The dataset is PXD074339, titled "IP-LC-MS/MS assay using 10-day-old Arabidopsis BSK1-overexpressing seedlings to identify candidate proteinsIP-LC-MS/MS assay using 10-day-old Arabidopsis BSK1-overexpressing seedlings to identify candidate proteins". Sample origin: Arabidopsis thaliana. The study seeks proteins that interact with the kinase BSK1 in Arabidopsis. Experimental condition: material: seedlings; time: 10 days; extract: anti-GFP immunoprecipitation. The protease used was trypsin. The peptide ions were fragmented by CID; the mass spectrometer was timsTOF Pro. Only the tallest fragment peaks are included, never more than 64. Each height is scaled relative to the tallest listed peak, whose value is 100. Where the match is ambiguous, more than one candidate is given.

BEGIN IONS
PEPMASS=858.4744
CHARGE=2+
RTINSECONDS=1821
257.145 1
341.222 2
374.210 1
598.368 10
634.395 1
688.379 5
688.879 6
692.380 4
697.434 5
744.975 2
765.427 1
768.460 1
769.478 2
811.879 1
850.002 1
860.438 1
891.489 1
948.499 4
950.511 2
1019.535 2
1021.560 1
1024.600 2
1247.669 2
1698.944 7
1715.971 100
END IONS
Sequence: NLIKEVAGQAPYEKR (strong)
Mods: none; Error: -1.4 ppm; Backbone bonds with an ion: 7 of 14; Precursor neutral mass: 1714.934 Da; Residues whose order the peaks leave open: N1-I3, Q9-A10, P11-R15
Explained peaks: [(341.22, "b3"), (598.37, "b5"), (688.38, "y12++"), (688.88, "y12++ 13C"), (692.38, "y5"), (697.43, "b6"), (768.46, "b7"), (891.49, "y7"), (948.50, "y8"), (1019.54, "y9"), (1024.60, "b10"), (1247.67, "y11"), (1715.97, "parent")]